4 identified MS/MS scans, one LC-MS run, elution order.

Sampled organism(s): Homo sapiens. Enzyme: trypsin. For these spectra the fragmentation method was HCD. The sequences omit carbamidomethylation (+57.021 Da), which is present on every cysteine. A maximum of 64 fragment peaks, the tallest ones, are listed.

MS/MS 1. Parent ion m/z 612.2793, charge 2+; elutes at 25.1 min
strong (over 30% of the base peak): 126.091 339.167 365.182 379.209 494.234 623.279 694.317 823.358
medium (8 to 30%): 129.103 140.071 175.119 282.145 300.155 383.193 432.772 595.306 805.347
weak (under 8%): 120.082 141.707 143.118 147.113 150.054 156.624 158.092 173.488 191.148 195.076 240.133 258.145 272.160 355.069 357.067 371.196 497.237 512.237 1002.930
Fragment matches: 175.119 (y1); 379.209 (y3); 494.234 (y4); 623.279 (y5); 694.317 (y6); 823.358 (y7); 158.092 (y1-NH3); 805.347 (y7-H2O); 383.193 (b3-H2O); 512.237 (b4-H2O); 240.133 (internal KE-H2O); 258.145 (internal KE); 120.082 (imm F)
Possible identities:
1. (+42.01)-ETKEAEDGFR 90%
2. ETK(+42.01)EAEDGFR 5%
Modified residues: acetylation on the N-terminus | Measured neutral mass: 1222.544 Da

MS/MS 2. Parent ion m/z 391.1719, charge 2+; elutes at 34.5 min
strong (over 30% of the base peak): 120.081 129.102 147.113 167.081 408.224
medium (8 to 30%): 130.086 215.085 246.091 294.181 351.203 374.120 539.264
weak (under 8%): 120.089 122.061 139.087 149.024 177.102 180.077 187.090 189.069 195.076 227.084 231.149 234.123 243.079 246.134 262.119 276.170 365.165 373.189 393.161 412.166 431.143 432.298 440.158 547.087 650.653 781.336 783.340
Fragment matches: 147.113 (y1); 294.181 (y2); 351.203 (y3); 408.224 (y4); 539.264 (y5); 243.079 (b2); 374.120 (b3); 431.143 (b4); 129.102 (y1-H2O); 130.086 (y1-NH3); 276.170 (y2-H2O); 215.085 (a2); 781.336 (parent); 189.069 (internal MG); 246.091 (internal MGG); 262.119 (internal GGF); 393.161 (internal MGGF); 120.081 (imm F)
Possible identities:
1. (-17.03)-QMMGGFK 99%
Modified residues: cyclisation to pyroglutamate on the N-terminus | Measured neutral mass: 780.329 Da

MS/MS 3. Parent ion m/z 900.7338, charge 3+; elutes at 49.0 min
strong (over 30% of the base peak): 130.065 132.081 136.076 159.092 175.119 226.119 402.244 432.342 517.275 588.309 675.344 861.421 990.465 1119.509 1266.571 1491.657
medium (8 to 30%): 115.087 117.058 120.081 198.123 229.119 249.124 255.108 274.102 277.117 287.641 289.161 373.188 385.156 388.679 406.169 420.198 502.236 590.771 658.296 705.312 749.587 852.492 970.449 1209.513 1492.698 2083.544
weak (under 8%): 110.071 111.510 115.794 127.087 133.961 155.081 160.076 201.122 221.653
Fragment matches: 175.119 (y1); 289.161 (y2); 402.244 (y3); 517.275 (y4); 588.309 (y5); 675.344 (y6); 861.421 (y7); 990.465 (y8); 1119.509 (y9); 1266.571 (y10); 127.087 (internal GP-CO); 155.081 (internal GP); 198.123 (internal PQ-CO); 201.122 (internal DL-CO); 226.119 (internal PQ); 229.119 (internal DL); 249.124 (internal FE-CO); 274.102 (internal SAD); 277.117 (internal FE); 373.188 (internal PQF); 110.071 (imm H); 120.081 (imm F); 159.092 (imm W)
Possible identities:
1. (+42.01)-ANHGPGMAMNWPQFEEWSADLNR 90%
Modified residues: acetylation on the N-terminus | Measured neutral mass: 2699.180 Da

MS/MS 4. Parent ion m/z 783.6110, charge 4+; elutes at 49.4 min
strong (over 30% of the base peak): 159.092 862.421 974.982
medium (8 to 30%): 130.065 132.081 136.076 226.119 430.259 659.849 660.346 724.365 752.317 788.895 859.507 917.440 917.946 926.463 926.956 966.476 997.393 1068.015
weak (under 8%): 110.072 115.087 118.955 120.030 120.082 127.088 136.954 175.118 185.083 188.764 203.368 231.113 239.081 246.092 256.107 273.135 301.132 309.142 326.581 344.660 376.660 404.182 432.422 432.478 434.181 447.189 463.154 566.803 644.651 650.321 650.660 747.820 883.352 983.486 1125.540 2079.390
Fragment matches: 175.118 (y1); 859.507 (y7); 430.259 (y7 2+); 566.803 (y10 2+); 659.849 (y11 2+); 724.365 (y12 2+); 788.895 (y13 2+); 862.421 (y14 2+); 926.463 (y15 2+); 974.982 (y16 2+); 650.321 (y16 3+); 1068.015 (y17 2+); 752.317 (b8); 376.660 (b8 2+); 883.352 (b9); 997.393 (b10); 917.440 (y15-H2O 2+); 917.946 (y15-NH3 2+); 966.476 (y16-NH3 2+); 226.119 (internal PQ); 246.092 (internal MN); 110.072 (imm H); 120.082 (imm F); 159.092 (imm W); 650.660 (y16 3+ iso1); 660.346 (y11 2+ iso1)
Possible identities:
1. ANHGPGM(+15.99)AMNWPQFEEWSADLNRTLSR 90%
Modified residues: oxidation on M7 | Measured neutral mass: 3130.415 Da